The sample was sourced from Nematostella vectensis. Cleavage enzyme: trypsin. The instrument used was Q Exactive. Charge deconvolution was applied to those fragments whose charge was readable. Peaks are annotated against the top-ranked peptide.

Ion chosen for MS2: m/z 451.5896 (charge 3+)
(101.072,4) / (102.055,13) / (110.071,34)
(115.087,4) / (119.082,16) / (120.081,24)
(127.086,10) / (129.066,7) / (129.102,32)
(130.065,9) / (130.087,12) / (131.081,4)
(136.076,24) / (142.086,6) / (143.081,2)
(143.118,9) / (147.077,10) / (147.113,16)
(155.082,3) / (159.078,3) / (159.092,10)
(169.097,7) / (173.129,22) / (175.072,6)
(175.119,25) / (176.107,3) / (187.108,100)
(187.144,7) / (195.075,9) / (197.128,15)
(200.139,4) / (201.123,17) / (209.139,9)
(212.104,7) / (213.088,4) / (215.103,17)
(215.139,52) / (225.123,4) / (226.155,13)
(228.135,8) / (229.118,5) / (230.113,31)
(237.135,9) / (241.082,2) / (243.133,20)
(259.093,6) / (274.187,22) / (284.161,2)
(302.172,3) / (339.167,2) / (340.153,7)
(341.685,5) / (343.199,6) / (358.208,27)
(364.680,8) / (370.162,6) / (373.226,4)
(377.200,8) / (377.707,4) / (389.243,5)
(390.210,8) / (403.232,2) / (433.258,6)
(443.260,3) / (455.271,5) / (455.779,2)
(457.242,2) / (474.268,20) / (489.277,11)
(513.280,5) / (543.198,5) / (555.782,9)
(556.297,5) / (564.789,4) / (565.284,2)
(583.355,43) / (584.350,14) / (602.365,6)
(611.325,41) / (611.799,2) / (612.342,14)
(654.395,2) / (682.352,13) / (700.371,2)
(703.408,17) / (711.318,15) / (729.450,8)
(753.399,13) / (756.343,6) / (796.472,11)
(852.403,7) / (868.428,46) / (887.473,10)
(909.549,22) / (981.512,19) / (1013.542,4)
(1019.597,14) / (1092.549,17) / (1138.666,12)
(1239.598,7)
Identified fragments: 147.113 is y1; 131.081 is y2++; 358.208 is y3; 583.355 is y5; 796.472 is y7; 909.549 is y8; 455.271 is y8++; 1138.666 is y10; 215.103 is b2; 129.102 is y1-H2O; 130.087 is y1-NH3; 489.277 is b9-H2O++; 187.108 is a2; 343.199 is internal-TQL; 457.242 is internal-TQLN; 101.072 is imm(Q)
ID: DVTQLNVPKPNK, 99%
Chemical formula: C59H101N17O19; Calculated mass: 1351.7460 Da; Error: +0.7 ppm; Share of listed intensity explained: 27%; Bonds covered: 7 of 11; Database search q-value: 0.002; Observed mass: 1351.747 Da; Stretches of unproven order: D1-V2, T3-Q4, N6-V7, P8-K9